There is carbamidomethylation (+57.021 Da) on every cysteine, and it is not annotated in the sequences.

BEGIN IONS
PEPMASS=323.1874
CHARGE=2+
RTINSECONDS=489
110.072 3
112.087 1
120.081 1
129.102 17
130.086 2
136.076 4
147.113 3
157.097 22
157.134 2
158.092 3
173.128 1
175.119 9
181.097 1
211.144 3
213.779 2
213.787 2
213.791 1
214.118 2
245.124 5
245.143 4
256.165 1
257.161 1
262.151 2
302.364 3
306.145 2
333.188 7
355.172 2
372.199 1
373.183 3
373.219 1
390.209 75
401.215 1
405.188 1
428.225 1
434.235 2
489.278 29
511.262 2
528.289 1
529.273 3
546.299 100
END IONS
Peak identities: 546.299: y6+, 390.209: y4+, 489.278: y5+, 157.097: b2+, 129.102: a2+, 175.119: y1+, 333.188: y3+, 245.124: y2-NH3+, 245.143: y5++, 373.183: y4-NH3+, 529.273: y6-NH3+, 158.092: y1-NH3+, 262.151: y2+, 214.118: int GVG, 528.289: y6-H2O+, 256.165: b3+, 372.199: y4-H2O+, 112.087: imm R-NH3
Best match: VGVGASR
Probability correct: 99%
Formula: C26H48N10O9
Precursor mass error: -0.5 ppm
Observed mass: 644.360 Da
Termini: one end was not made by the enzyme

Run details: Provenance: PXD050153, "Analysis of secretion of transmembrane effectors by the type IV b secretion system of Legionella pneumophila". The analysed material came from Legionella pneumophila. Digest: trypsin. MS2 spectra: HCD, acquired on Q Exactive.